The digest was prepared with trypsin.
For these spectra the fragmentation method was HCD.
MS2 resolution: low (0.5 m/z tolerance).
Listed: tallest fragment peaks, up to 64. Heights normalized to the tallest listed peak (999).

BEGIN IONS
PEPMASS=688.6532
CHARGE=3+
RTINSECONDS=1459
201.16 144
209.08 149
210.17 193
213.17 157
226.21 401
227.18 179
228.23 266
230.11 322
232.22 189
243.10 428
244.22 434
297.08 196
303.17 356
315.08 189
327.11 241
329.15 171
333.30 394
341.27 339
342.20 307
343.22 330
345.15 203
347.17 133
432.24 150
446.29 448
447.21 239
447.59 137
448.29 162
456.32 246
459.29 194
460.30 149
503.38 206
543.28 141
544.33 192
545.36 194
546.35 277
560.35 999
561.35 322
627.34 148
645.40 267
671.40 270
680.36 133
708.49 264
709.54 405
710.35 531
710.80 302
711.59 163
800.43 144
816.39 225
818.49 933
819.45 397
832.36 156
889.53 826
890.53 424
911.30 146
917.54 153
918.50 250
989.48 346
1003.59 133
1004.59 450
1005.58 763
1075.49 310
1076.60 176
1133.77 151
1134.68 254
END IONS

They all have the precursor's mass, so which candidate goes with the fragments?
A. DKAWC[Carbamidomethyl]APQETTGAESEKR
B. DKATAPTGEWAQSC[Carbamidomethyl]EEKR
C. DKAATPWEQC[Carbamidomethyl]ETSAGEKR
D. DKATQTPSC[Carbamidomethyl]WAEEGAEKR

D (DKATQTPSC[Carbamidomethyl]WAEEGAEKR). Series b and y, matched ions: 8 for A, 9 for B, 8 for C and 17 for D.

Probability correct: 99%
Fragment ions:
| m/z | ion |
|---|---|
| 303.17 | y2 |
| 432.24 | y3 |
| 503.38 | y4 |
| 560.35 | y5 |
| 818.49 | y7 |
| 889.53 | y8 |
| 1075.49 | y9 |
| 710.35 | y12(2+) |
| 911.30 | y16(2+) |
| 244.22 | b2 |
| 315.08 | b3 |
| 544.33 | b5 |
| 645.40 | b6 |
| 989.48 | b9 |
| 543.28 | y5-NH3 |
| 671.40 | y6-H2O |
| 800.43 | y7-H2O |
| 226.21 | b2-H2O |
| 627.34 | b6-H2O |
| 561.35 | y5 iso1 |
| 819.45 | y7 iso1 |
| 890.53 | y8 iso1 |
| 1076.60 | y9 iso1 |